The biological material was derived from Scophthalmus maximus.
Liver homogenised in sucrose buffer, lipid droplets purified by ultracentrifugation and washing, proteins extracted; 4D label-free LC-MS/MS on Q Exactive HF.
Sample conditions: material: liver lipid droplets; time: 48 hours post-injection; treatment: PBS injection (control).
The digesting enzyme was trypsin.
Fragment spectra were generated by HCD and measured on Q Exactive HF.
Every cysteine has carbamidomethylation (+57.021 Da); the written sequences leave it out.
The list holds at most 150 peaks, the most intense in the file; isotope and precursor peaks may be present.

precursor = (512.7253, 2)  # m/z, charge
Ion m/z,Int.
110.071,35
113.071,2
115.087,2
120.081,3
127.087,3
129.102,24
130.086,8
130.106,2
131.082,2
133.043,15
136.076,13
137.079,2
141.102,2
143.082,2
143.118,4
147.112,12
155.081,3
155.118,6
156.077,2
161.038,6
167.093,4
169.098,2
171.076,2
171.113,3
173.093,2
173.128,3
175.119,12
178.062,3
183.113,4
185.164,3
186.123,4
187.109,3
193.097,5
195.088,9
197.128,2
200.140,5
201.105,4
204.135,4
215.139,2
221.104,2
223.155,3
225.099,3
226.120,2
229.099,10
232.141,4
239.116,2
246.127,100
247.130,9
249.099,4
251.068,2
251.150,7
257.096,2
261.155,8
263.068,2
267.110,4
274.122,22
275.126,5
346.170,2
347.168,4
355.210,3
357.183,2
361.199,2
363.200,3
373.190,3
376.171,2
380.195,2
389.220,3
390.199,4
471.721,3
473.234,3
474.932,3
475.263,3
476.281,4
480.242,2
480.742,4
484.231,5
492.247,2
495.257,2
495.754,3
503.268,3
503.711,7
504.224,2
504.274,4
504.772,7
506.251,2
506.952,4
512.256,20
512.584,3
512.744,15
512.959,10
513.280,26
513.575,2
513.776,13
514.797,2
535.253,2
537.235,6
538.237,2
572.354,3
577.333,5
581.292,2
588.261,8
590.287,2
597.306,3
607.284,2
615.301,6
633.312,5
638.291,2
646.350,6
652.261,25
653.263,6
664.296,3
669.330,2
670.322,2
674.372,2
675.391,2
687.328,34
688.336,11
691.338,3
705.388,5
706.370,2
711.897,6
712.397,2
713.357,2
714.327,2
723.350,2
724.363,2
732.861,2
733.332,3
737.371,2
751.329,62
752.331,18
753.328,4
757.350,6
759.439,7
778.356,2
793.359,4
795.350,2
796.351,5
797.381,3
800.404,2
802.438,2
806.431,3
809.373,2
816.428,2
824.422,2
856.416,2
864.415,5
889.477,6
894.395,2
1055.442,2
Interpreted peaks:
y1 +K 147.112
y2 +G 204.135
y3 +G 261.155
y4 +E 390.199
y5 +M(+15.99) 537.235
y6 +N(+0.98) 652.261
y7 +V 751.329
y7++ 376.171
y8 +I 864.415
b2 +CI 274.122
b3 +V 373.190
y1-H2O 129.102
y1-NH3 130.086
y2-H2O 186.123
y2-NH3 187.109
y5-CH4SO 473.234
y6-CH4SO 588.261
y7-CH4SO 687.328
a1 133.043
a2 246.127
N(+0.98)M(+15.99) internal 263.068
y1-H2O 13C 130.106
a2 13C 247.130
b2 13C 275.126
y5 13C 538.237
y6 13C 653.263
y7-CH4SO 13C 688.336
y7 13C 752.331
y7 13C2 753.328
Candidate sequences:
1) CIVN(+0.98)M(+15.99)EGGK (confidence 99%)
Mods: deamidation on N4 and oxidation on M5; Molecular formula: C40H69N11O16S2; Calculated monoisotopic mass: 1023.4365 Da; Mass error: -0.5 ppm; Bonds covered: 8 of 8; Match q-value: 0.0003